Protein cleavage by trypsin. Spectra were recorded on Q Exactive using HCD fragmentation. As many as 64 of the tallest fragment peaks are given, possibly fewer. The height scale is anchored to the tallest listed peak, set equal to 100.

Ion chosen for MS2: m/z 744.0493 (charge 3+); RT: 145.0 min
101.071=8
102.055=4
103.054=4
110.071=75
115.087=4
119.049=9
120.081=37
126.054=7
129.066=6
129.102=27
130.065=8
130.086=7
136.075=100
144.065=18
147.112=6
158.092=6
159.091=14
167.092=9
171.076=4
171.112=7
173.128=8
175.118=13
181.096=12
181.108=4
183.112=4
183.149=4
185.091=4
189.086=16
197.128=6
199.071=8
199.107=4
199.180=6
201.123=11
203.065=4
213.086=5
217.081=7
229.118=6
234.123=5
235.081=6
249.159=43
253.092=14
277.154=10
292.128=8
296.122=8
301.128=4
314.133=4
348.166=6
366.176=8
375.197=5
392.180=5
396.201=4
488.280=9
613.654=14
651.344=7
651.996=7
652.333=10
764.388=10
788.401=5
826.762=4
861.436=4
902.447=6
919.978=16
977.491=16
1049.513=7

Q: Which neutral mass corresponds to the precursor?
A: That works out to 2229.126 Da: (m/z − 1.00728) × 3.

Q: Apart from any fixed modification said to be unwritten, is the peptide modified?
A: No, there is none to report.

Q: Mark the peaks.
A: 175.118 is y1+ +R, 375.197 is y3+ +AE, 488.280 is y4+ +L, 651.344 is y5+ +Y, 788.401 is y6+ +H, 902.447 is y7+ +N, 1049.513 is y8+ +F, 764.388 is y12++, 919.978 is y15++ +PTL, 613.654 is y15+++, 977.491 is y16++ +D, 651.996 is y16+++, 277.154 is b2+ +YI, 392.180 is b3+ +D, 158.092 is y1-NH3+, 249.159 is a2+, 171.112 is PT-CO internal, 181.096 is PT-H2O internal, 185.091 is DP-CO internal, 199.107 is PT internal, 201.123 is ID-CO internal, 213.086 is DP internal, 229.118 is ID internal, 253.092 is HD internal, 296.122 is DPT-H2O internal, 301.128 is HY internal, 314.133 is DPT internal, 366.176 is LHD internal, 102.055 is imm E, 110.071 is imm H, 120.081 is imm F, 136.075 is imm Y, 652.333 is y16+++ iso1

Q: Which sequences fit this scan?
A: YIDPTLHDLLFNHYLAER (99%)